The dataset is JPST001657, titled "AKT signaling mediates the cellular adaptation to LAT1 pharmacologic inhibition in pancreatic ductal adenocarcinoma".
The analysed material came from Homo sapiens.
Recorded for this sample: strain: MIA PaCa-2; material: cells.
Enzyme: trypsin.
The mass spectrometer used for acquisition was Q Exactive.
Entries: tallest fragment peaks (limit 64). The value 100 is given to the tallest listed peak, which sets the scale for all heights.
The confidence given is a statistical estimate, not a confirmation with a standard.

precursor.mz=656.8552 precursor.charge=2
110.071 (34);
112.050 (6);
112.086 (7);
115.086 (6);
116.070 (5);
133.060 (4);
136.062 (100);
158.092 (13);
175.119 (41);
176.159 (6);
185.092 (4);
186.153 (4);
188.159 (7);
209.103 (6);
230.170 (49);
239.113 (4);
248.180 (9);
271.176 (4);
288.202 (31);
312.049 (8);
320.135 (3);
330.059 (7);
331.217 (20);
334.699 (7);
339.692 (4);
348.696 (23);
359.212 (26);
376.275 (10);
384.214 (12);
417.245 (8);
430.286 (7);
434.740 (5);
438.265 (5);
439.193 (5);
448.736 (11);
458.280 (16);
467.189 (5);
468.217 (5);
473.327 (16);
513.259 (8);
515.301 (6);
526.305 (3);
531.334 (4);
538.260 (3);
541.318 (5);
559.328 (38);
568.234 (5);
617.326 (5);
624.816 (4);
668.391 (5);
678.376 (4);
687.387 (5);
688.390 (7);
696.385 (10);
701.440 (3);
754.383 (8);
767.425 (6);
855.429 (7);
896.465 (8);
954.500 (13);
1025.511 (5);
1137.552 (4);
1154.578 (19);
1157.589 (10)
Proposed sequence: [TMT6plex]-EVTHAEEIR 99%
Mods: a TMT 6/10/11-plex tag on the N-terminus | Molecular formula: C53[13C]4H94N15[15N]O19 | Precursor mass error: -2.1 ppm | Organism: Homo sapiens | Neutral mass: 1311.696 Da | Residues the ladder does not order: none
Peak annotations: 110.071 is immonium H | 112.086 is immonium R-NH3 | 158.092 is y1-NH3 | 175.119 is y1 | 209.103 is internal HA | 230.170 is intact tag | 239.113 is internal TH | 271.176 is y2-NH3 | 288.202 is y2 | 331.217 is a1 | 339.692 is b4-H2O++ | 348.696 is b4++ | 359.212 is b1 | 384.214 is b5++ | 417.245 is y3 | 430.286 is a2 | 439.193 is internal THAE | 448.736 is b6++ | 458.280 is b2 | 467.189 is internal HAEE | 513.259 is b7++ | 531.334 is a3 | 541.318 is b3-H2O | 559.328 is b3 | 617.326 is y5 | 668.391 is a4 | 678.376 is b4-H2O | 696.385 is b4 | 754.383 is y6 | 767.425 is b5 | 855.429 is y7 | 896.465 is b6 | 954.500 is y8 | 1025.511 is b7